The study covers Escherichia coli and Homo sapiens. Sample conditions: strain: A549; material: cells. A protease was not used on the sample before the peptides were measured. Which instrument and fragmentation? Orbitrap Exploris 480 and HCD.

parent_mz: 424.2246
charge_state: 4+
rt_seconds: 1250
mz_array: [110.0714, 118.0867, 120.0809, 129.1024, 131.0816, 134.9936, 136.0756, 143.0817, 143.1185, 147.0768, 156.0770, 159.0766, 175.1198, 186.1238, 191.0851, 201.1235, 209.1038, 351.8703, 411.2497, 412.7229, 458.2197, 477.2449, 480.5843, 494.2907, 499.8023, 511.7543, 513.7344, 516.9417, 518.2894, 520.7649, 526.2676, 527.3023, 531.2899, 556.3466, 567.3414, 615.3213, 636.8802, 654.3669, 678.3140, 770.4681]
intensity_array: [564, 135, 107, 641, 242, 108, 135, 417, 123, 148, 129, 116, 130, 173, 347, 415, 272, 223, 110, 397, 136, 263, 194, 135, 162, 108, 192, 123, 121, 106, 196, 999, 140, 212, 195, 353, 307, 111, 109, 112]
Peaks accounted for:
118.0867  y1+
411.2497  y3+
567.3414  y5+
654.3669  y6+
412.7229  b7++
477.2449  b8++
520.7649  b9++
480.5843  b13+++
526.2676  b14+++
511.7543  b9-H2O++
110.0714  immonium H
Top candidate: RAPRDLDESSGVRHV 99%
Chemical formula: C69H116N26O24
From protein: E3 ubiquitin-protein ligase KCMF1 (KCMF1, Q9P0J7)
Order taken from the database: R1-D7, G11-V12